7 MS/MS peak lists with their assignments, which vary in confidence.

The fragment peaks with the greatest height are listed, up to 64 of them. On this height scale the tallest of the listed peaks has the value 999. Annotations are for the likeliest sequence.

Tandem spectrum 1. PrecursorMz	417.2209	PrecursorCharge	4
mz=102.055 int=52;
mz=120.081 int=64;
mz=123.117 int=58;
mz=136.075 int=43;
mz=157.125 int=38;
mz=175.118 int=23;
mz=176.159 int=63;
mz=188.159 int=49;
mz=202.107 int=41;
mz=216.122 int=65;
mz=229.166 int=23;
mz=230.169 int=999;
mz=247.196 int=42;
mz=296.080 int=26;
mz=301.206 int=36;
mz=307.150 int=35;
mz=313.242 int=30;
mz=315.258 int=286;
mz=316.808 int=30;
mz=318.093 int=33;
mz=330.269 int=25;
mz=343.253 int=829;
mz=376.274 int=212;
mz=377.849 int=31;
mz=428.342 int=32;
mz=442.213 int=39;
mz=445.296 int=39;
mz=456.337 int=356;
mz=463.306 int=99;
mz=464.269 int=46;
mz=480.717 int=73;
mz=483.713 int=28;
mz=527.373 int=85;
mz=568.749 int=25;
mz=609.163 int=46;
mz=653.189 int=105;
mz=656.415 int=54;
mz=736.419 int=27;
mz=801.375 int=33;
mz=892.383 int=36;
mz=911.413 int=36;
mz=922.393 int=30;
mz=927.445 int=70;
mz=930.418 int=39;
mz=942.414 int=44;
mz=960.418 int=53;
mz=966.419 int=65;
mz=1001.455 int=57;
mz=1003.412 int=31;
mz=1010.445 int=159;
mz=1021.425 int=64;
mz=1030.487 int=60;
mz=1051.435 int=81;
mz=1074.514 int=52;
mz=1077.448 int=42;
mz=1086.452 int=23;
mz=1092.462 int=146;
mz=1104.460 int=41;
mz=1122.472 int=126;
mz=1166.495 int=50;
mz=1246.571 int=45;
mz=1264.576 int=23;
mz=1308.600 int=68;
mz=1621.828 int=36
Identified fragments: nothing assigned
Proposed peptide: unidentified

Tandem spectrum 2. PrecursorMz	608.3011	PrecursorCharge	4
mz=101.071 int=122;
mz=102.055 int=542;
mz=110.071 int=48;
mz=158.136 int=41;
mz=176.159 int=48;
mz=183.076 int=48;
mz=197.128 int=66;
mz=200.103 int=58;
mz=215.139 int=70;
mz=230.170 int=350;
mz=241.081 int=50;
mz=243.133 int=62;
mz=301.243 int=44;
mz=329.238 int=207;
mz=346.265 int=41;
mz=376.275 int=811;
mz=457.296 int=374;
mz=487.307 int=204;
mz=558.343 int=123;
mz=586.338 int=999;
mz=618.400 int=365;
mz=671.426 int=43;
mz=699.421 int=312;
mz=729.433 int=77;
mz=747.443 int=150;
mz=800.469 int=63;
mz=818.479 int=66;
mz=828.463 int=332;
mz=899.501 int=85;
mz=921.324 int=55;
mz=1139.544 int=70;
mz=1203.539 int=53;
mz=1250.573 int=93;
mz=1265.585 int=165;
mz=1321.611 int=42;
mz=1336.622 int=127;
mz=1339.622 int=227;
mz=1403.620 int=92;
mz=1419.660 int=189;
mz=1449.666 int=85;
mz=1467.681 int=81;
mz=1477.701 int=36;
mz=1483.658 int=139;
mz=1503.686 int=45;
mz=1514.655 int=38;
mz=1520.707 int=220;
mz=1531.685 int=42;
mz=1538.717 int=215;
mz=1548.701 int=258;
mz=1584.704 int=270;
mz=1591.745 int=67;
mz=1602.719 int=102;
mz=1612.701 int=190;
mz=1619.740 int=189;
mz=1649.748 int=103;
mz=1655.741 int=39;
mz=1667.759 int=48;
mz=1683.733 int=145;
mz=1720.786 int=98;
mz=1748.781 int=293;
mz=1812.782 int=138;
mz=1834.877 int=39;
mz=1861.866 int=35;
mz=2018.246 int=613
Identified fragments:
376.275: y1+ +K(+229.16)
618.400: y3+ +LE
747.443: y4+ +E
818.479: y5+ +A
1403.620: y10+
1531.685: y11+ +Q
1602.719: y12+ +A
329.238: b1+ +(+229.16)-V
457.296: b2+ +Q
586.338: b3+ +E
699.421: b4+ +L
828.463: b5+ +E
899.501: b6+ +A
1265.585: b9+ +QAE(+37.95)
1336.622: b10+ +A
1483.658: b11+ +M(+15.99)
1612.701: b12+ +E
1683.733: b13+ +A
1812.782: b14+ +E
487.307: y2-H2O+
729.433: y4-H2O+
800.469: y5-H2O+
1339.622: y10-CH4SO+
1467.681: y11-CH4SO+
1514.655: y11-NH3+
1538.717: y12-CH4SO+
1584.704: y12-H2O+
1667.759: y13-CH4SO+
1419.660: b11-CH4SO+
1548.701: b12-CH4SO+
1619.740: b13-CH4SO+
1748.781: b14-CH4SO+
1861.866: b15-CH4SO+
301.243: a1+
558.343: a3+
671.426: a4+
1655.741: a13+
200.103: int AQ
215.139: int EL-CO
243.133: int EL
101.071: imm Q
102.055: imm E
230.170: tag ion
Proposed peptide: (+229.16)-VQELEAQAEAM(+15.99)EAELEK(+229.16) plus a calcium ion in place of two protons (+37.947 Da), site not determined (fairly high)
Protein: Tropomyosin (NEMVEDRAFT_v1g237239, Q6S5G5); Protein's organism: Nematostella vectensis

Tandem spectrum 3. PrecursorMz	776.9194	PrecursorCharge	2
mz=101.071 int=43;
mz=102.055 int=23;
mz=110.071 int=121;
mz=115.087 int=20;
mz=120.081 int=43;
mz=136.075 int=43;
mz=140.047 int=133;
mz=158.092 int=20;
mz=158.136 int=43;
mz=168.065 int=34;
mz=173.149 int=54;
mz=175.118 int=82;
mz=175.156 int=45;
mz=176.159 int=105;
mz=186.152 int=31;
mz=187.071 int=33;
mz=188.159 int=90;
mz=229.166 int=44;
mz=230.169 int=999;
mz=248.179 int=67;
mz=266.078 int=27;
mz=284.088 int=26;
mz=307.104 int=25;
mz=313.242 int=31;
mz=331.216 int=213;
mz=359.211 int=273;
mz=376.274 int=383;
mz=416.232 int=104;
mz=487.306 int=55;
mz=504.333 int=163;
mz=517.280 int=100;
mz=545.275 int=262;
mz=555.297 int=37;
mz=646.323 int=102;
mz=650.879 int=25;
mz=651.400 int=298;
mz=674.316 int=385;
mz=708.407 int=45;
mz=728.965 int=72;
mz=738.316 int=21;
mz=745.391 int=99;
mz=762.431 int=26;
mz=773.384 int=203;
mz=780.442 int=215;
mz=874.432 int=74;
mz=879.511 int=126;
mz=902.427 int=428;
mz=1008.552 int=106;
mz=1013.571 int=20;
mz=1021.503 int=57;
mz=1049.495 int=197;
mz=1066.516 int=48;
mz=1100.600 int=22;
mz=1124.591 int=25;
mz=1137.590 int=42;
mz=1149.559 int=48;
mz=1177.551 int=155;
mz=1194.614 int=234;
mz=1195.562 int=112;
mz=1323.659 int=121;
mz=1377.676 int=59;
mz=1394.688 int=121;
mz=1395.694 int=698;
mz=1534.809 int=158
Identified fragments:
376.274: y1+ +K(+229.16)
504.333: y2+ +Q
651.400: y3+ +F
780.442: y4+ +E
879.511: y5+ +V
1008.552: y6+ +E
1137.590: y7+ +E
1194.614: y8+ +G
359.211: b1+ +(+229.16)-E
416.232: b2+ +G
545.275: b3+ +E
674.316: b4+ +E
773.384: b5+ +V
902.427: b6+ +E
1049.495: b7+ +F
1177.551: b8+ +Q
487.306: y2-NH3+
762.431: y4-H2O+
331.216: a1+
517.280: a3+
646.323: a4+
745.391: a5+
874.432: a6+
1021.503: a7+
1149.559: a8+
187.071: int GE
101.071: imm Q
102.055: imm E
120.081: imm F
230.169: tag ion
Proposed peptide: (+229.16)-EGEEVEFQK(+229.16) (high)
Bond coverage: 8 of 8; Protein: Dynein heavy chain, cytoplasmic (NEMVEDRAFT_v1g241316, A7RXA1); Protein's organism: Nematostella vectensis

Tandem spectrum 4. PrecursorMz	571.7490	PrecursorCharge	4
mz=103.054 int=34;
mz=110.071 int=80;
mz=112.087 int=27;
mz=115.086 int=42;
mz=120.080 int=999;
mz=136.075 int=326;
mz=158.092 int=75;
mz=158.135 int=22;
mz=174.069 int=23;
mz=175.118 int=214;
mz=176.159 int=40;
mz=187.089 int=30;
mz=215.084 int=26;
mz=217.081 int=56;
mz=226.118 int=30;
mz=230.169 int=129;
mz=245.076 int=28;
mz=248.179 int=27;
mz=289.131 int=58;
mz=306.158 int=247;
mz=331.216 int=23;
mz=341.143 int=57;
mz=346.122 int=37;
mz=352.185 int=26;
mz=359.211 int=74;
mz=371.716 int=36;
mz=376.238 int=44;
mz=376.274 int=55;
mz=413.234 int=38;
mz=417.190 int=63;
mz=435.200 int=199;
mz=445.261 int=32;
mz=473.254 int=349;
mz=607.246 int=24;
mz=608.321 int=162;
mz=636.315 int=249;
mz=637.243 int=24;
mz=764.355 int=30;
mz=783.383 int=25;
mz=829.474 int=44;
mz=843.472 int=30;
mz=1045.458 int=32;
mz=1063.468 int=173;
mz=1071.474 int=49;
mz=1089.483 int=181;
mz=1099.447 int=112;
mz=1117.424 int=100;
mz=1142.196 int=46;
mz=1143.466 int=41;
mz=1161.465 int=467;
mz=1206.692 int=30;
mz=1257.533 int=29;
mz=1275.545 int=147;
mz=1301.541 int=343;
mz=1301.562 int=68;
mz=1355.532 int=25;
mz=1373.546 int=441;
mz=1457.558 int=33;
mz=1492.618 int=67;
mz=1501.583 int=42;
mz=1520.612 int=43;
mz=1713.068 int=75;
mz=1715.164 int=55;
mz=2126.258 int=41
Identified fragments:
175.118: y1+ +R
306.158: y2+ +M
435.200: y3+ +E
764.355: y6+ +ITD
1501.583: y12+
359.211: b1+ +(+229.16)-E
473.254: b2+ +N
636.315: b3+ +Y
783.383: b4+ +F
1373.546: b9+
1520.612: b10+ +F
158.092: y1-NH3+
289.131: y2-NH3+
417.190: y3-H2O+
1355.532: b9-H2O+
331.216: a1+
445.261: a2+
608.321: a3+
1492.618: a10+
217.081: int TD
226.118: int PQ
245.076: int DE
341.143: int PQD
346.122: int TDE
112.087: imm R-NH3
120.080: imm F
136.075: imm Y
230.169: tag ion
Proposed peptide: (+229.16)-ENYFPQDPDFITDEMR with a calcium ion in place of two protons (+37.947 Da) (unlocalised) (fairly high)
Protein: Uncharacterized protein (NEMVEDRAFT_v1g70014, A7S7J7); Protein's organism: Nematostella vectensis

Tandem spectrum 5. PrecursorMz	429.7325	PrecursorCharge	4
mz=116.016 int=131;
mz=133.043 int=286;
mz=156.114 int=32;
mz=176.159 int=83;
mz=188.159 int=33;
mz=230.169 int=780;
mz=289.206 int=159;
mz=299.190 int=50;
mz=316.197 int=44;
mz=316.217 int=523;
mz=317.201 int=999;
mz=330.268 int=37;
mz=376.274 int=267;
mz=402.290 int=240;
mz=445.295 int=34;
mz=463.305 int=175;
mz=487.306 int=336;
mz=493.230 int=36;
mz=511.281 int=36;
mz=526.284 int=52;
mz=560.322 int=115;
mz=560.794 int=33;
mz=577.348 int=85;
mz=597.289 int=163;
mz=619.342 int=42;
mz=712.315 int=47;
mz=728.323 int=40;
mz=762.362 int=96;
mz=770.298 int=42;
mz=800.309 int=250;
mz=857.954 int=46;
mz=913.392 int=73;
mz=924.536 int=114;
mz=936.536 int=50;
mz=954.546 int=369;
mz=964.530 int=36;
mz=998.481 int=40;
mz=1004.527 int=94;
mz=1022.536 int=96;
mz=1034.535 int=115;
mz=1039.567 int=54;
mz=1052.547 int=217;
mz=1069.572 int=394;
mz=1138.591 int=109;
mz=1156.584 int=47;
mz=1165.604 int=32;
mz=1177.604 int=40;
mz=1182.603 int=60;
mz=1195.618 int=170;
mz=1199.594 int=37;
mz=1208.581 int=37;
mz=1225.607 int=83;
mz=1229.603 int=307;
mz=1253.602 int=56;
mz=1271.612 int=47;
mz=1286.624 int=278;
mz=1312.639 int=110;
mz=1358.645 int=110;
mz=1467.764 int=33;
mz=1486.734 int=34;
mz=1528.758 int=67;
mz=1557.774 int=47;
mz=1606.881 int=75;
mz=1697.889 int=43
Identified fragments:
376.274: y1+ +K(+229.16)
463.305: y2+ +S
577.348: y3+ +N
1069.572: y7+
1229.603: y8+ +C(+57.02)
1286.624: y9+ +G
317.201: b1+ +(+229.16)-S
487.306: b3+ +LG
800.309: b5+ +C(+57.02)D(+37.95)
913.392: b6+ +L
1253.602: b9+ +ILN
445.295: y2-H2O+
560.322: y3-NH3+
1052.547: y7-NH3+
526.284: y7-H2O++
289.206: a1+
402.290: a2+
1225.607: a9+
493.230: int D(+37.95)LIL
133.043: imm C(cam)
230.169: tag ion
Proposed peptide: (+229.16)-SLGC(+57.02)DLILNSK(+229.16) with a calcium ion in place of two protons (+37.947 Da); the site is not settled (fairly high)
Protein: PLAC domain-containing protein (NEMVEDRAFT_v1g99266, A7RZX8); Protein's organism: Nematostella vectensis

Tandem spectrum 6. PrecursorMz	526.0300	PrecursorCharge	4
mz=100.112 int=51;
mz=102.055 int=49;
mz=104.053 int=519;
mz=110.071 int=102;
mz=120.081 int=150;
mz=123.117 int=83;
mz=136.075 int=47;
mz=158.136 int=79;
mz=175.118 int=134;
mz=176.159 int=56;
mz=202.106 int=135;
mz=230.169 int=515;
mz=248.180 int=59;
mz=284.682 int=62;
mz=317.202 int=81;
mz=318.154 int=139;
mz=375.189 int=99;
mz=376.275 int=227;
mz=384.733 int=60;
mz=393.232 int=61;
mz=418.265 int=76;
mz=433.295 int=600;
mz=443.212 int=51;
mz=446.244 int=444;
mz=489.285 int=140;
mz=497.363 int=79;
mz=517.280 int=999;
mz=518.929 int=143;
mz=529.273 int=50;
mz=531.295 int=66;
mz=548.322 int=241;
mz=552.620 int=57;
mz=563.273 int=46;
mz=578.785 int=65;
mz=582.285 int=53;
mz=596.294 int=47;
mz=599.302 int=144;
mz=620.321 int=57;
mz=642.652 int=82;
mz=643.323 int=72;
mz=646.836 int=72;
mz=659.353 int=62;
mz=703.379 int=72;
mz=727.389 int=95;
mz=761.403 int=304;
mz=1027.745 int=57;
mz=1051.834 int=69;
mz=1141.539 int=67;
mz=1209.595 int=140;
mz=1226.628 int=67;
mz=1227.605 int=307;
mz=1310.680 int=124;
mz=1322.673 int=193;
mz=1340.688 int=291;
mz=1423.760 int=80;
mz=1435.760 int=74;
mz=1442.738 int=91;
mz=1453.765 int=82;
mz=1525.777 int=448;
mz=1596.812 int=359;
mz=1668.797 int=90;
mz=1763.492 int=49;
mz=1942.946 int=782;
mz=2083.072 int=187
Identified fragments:
376.275: y1+ +K(+229.16)
433.295: y2+ +G
548.322: y3+ +D
443.212: y6++ +IGE(+37.96)
578.785: y9++ +ASI
1227.605: y10+ +A
1340.688: y11+ +L
1453.765: y12+ +L
727.389: y12++
317.202: b1+ +(+229.16)-S
446.244: b2+ +E
517.280: b3+ +A
761.403: b5+ +ML
1668.797: b14+
531.295: y3-NH3+
1209.595: y10-H2O+
1322.673: y11-H2O+
1435.760: y12-H2O+
489.285: a3+
102.055: imm E
104.053: imm M
230.169: tag ion
Proposed peptide: (+229.16)-SEAMLLAASIIGEDGK(+229.16) with a potassium ion in place of a proton (+37.956 Da); the site is not settled (fairly high)
Protein: Tyrosine--tRNA ligase (NEMVEDRAFT_v1g217910, A7SV20); Protein's organism: Nematostella vectensis

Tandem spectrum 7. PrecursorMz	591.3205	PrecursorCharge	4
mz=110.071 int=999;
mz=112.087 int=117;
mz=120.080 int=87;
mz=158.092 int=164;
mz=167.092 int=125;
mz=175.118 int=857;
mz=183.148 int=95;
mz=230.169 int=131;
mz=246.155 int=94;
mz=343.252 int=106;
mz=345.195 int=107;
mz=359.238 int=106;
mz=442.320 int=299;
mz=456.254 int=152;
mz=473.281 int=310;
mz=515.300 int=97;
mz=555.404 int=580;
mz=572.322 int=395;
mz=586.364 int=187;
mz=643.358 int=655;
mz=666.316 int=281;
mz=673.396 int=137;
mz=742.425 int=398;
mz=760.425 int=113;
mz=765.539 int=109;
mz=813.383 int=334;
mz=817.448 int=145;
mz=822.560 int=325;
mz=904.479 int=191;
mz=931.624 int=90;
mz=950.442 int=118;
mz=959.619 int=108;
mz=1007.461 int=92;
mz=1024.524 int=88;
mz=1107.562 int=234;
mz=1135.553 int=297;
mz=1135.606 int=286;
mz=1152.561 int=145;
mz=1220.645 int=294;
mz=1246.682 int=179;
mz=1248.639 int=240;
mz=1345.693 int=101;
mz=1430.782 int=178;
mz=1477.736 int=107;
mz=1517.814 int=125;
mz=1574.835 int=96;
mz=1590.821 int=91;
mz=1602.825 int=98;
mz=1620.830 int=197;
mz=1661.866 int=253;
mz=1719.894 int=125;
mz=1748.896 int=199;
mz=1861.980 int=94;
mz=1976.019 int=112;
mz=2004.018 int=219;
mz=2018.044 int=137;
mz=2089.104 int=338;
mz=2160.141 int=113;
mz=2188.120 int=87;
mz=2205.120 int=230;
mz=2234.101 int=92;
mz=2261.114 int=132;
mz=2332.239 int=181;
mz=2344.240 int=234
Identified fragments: nothing assigned
Proposed peptide: none found

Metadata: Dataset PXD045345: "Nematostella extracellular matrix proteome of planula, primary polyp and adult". The biological material was derived from Nematostella vectensis. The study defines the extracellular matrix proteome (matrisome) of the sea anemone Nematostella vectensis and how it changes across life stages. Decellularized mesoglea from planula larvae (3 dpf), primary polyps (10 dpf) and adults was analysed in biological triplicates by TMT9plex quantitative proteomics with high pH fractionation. Digested with trypsin. The instrument in this experiment was Q Exactive.